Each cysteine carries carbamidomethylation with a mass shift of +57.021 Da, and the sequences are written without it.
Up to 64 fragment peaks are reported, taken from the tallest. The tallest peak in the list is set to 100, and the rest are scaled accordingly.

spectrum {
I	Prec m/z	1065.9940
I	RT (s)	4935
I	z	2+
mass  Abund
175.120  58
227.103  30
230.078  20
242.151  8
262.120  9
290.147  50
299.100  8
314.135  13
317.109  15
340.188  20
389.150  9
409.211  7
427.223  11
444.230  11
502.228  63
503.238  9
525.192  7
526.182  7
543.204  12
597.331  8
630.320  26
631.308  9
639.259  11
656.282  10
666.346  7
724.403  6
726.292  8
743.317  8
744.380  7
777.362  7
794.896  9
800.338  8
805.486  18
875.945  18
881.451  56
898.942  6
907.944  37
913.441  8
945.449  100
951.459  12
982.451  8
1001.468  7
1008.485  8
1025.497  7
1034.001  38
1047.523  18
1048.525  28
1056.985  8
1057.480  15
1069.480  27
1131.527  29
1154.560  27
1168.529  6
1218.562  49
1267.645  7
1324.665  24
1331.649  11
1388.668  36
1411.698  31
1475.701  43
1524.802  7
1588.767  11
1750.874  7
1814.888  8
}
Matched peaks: y1 175.120; y2 290.147; y4 502.228; y5 630.320; y6 777.362; y8 945.449; y9 1131.527; y10 1218.562; y11 1331.649; y12 1388.668; y13 1475.701; y14 1588.767; y14++ 794.896; y16 1814.888; y16++ 907.944; y17++ 951.459; y18++ 1008.485; b2 230.078; b3 317.109; b5 543.204; b6 656.282; b7 743.317; b8 800.338; y8-CH4SO 881.451; y10-CH4SO 1154.560; y11-CH4SO 1267.645; y12-CH4SO 1324.665; y13-CH4SO 1411.698; y16-CH4SO 1750.874; y16-CH4SO++ 875.945; y16-H2O++ 898.942; b3-H2O 299.100; b5-H2O 525.192; b5-NH3 526.182; b6-NH3 639.259; b7-NH3 726.292; b10-H2O 982.451; b11-H2O 1168.529; precursor-CH4SO++ 1034.001; precursor-H2O++ 1056.985; precursor-NH3++ 1057.480; int(PE) 227.103; int(SPE) 314.135; int(PEL) 340.188; int(SPEL) 427.223; int(PAM(ox)K) 444.230; int(PELSGL) 597.331
What it could be:
1) DNSPELSGLSWPAM(ox)KPDDR, 0.99
Mods: oxidation on M14
Molecular formula: C90H139N25O33S
Calculated monoisotopic mass: 2129.9688 Da
Precursor error: +2.2 ppm
Explained intensity: 84%
Cleavages seen: 15 of 18
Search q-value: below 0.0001
Protein: Esterase-like protein (ESR-LP) (ESR-LP, Q9BLK9)
Observed mass: 2129.973 Da
Stretches of unproven order: P4-E5, P12-A13, P16-D17

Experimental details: organism=Bombyx mori. Sample conditions: material: whole animal; time: pupa, day 3 post-pupation; stage: pupa. Protease used: trypsin. Acquired on Orbitrap Exploris 480 with HCD.